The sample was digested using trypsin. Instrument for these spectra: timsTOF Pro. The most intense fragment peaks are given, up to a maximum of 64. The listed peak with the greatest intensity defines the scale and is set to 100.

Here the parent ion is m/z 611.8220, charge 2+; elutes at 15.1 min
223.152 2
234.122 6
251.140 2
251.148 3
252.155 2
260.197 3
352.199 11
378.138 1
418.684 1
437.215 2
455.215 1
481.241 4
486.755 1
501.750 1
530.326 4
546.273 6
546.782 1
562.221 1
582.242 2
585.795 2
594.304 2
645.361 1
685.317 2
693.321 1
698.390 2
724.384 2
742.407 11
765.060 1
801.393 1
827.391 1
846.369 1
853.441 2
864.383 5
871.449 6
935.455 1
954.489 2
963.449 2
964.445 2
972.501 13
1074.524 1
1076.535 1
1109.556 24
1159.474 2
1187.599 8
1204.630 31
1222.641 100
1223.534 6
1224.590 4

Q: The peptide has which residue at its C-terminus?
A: Lysine, written K.

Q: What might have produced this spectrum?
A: LHTEPDNGVLK (near certain)

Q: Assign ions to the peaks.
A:
p	1222.641
y10	1109.556
y9	972.501
y7	742.407
b3	352.199
y8	871.449
y10-H2O++	546.273
b8	864.383
b4	481.241
y5	530.326
b2	251.148
y2	260.197
y9-H2O	954.489
y8-H2O	853.441
b9	963.449
a2	223.152
a9	935.455
b6	693.321
y6	645.361
y9++	486.755
b10	1076.535
b8-H2O	846.369

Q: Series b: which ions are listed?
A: b2, b3, b4, b6, b8, b9 and b10.

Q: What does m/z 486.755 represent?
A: Peak m/z 486.755 -> y9++: the last 9 residues (TEPDNGVLK), charge 2+.